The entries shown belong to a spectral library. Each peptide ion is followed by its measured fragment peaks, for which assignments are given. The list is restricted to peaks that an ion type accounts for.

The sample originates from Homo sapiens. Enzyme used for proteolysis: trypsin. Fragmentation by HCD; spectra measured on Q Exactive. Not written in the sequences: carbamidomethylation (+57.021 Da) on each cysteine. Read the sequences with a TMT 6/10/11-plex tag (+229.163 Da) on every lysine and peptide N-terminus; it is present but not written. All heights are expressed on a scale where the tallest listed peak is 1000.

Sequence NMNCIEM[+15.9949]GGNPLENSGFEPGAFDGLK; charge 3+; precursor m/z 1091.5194
{"mz": 1567.801, "int": 48} [y13] {"mz": 1453.757, "int": 45} [y12] {"mz": 1349.540, "int": 44} [b10-NH3] {"mz": 1309.709, "int": 39} [y10] {"mz": 1302.578, "int": 296} [b10-CH4SO]
{"mz": 1252.530, "int": 67} [b9] {"mz": 1188.538, "int": 64} [b9-CH4SO] {"mz": 1162.636, "int": 126} [y9] {"mz": 1144.629, "int": 67} [y9-H2O] {"mz": 1138.493, "int": 101} [b7]
{"mz": 1131.512, "int": 37} [b8-CH4SO] {"mz": 1074.492, "int": 64} [b7-CH4SO] {"mz": 1033.590, "int": 1000} [y8] {"mz": 1015.577, "int": 57} [y8-H2O] {"mz": 991.456, "int": 370} [b6]
{"mz": 974.438, "int": 34} [b6-NH3] {"mz": 963.458, "int": 60} [a6] {"mz": 936.539, "int": 130} [y7] {"mz": 879.517, "int": 92} [y6] {"mz": 862.412, "int": 350} [b5]
{"mz": 834.418, "int": 112} [a5] {"mz": 808.478, "int": 247} [y5] {"mz": 749.329, "int": 302} [b4] {"mz": 721.333, "int": 106} [a4] {"mz": 661.408, "int": 269} [y4]
{"mz": 589.299, "int": 156} [b3] {"mz": 546.382, "int": 766} [y3] {"mz": 541.259, "int": 48} [int. PLENS] {"mz": 517.297, "int": 137} [y8++] {"mz": 489.360, "int": 76} [y2]
{"mz": 488.216, "int": 83} [int. PGAFD] {"mz": 475.254, "int": 76} [b2] {"mz": 454.230, "int": 75} [int. NPLE] {"mz": 376.276, "int": 389} [y1] {"mz": 376.129, "int": 54} [int. M[+15.9949]GGN]
{"mz": 344.213, "int": 89} [b1] {"mz": 340.188, "int": 165} [int. PLE] {"mz": 259.106, "int": 45} [int. NSG] {"mz": 230.171, "int": 237} [intact tag] {"mz": 226.119, "int": 112} [int. PGA]
{"mz": 211.144, "int": 140} [int. PL] {"mz": 202.083, "int": 47} [int. NS] {"mz": 183.150, "int": 230} [int. PL-CO] {"mz": 155.082, "int": 85} [int. PG] {"mz": 120.081, "int": 132} [imm(F)]
Confidence in the match: very strong, 99%